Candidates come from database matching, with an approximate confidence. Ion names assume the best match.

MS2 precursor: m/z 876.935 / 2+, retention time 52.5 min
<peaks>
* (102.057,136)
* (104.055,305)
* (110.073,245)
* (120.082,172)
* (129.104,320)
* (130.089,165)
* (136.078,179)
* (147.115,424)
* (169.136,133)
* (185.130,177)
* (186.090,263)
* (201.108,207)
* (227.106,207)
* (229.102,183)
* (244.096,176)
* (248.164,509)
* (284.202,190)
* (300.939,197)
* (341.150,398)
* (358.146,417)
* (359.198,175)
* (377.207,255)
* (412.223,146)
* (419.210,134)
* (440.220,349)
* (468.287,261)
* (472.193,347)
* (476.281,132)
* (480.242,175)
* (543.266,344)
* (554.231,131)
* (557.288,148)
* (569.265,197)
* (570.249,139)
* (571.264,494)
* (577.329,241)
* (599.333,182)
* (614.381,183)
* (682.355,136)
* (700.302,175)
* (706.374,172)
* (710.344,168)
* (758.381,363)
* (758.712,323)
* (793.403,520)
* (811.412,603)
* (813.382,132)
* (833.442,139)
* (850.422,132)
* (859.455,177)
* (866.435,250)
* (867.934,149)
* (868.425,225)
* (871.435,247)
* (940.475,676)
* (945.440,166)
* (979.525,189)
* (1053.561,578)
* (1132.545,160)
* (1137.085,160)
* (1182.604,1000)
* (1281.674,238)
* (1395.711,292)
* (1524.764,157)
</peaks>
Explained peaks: y1 = 147.115 | y2 = 248.164 | y3 = 377.207 | y4 = 476.281 | y5 = 577.329 | y6 = 706.374 | y7 = 793.403 | y8 = 940.475 | y9 = 1053.561 | y10 = 1182.604 | y11 = 1281.674 | y12 = 1395.711 | y13 = 1524.764 | y14(2+) = 811.412 | b2 = 229.102 | b3 = 358.146 | b4 = 472.193 | b5 = 571.264 | b6 = 700.302 | b7 = 813.382 | y1-H2O = 129.104 | y1-NH3 = 130.089 | y3-H2O = 359.198 | b5-NH3 = 554.231 | a2 = 201.108 | a5 = 543.266 | parent-H2O(2+) = 867.934 | parent-NH3(2+) = 868.425 | int PE = 227.106 | int EN = 244.096 | int PEN = 341.150 | int PENV = 440.220 | int PENVE = 569.265 | imm E = 102.057 | imm M = 104.055 | imm F = 120.082
Candidate: MPENVELFSETVETK 99%
Modified residues: none
Theoretical neutral mass: 1751.8288 Da
Share of listed intensity explained: 68%
Bonds covered: 14 of 14
Precursor neutral mass: 1751.855 Da
Residues whose order the peaks leave open: none

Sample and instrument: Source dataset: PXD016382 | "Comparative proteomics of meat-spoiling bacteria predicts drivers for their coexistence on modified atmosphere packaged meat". Sample conditions: material: bacterial cells; medium: meat simulation medium; time: exponential growth phase. The protease used was trypsin. Fragment spectra were generated by HCD and measured on Q Exactive HF-X.